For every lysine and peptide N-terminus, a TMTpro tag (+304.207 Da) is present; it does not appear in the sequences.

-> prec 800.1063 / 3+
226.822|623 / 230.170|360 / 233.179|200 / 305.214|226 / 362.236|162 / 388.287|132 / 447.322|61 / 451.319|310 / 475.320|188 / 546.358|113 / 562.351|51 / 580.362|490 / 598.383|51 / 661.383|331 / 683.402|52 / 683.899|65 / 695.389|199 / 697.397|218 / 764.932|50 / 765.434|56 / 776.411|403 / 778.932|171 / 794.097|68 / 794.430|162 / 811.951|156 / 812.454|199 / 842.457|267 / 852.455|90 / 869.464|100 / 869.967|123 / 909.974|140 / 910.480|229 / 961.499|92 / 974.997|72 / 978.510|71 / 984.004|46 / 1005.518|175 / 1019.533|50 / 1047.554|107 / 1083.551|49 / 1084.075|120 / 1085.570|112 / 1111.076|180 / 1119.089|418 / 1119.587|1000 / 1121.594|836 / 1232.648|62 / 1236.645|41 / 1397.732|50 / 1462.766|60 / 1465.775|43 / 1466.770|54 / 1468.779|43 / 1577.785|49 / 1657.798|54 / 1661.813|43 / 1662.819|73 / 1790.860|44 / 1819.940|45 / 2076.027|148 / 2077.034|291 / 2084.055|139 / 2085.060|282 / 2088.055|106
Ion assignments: y1 +K (451.319); y2 +E (580.362); y3 +D (695.389); y4 +F (842.457); y5 +Y (1005.518); y8^2 +ANK (811.951); y9^2 +D (869.464); b1 +G (362.236); b2 +L (475.320); b3 +A (546.358); b4 +D (661.383); b5 +D (776.411); b8^2 +ANK (697.397); b9^2 +Y (778.932); b11^2 +FD (909.974); y2-18 (562.351); a2 (447.322); prec-18^3 (794.097); prec-17^3 (794.430); tag ion (305.214); y8^2 M+1 (812.454); y9^2 M+1 (869.967); b11^2 M+1 (910.480)
Top hit: GLADDANKYFDEK
Conf.: 99%
Precursor mass error: -1.1 ppm | Cleavages seen: 10 of 12 | Protein: Methionine--tRNA ligase (metG, Q6MMA3) | Position in protein: 444-456 | Measured neutral mass: 2397.297 Da | Order not fixed by the main ion series: A6-K8

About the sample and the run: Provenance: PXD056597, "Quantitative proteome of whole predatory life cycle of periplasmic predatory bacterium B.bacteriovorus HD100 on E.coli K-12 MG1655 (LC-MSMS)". Organism(s): Bdellovibrio bacteriovorus HD100. Digestion was done with trypsin. The experiment used Orbitrap Fusion Lumos as its mass spectrometer.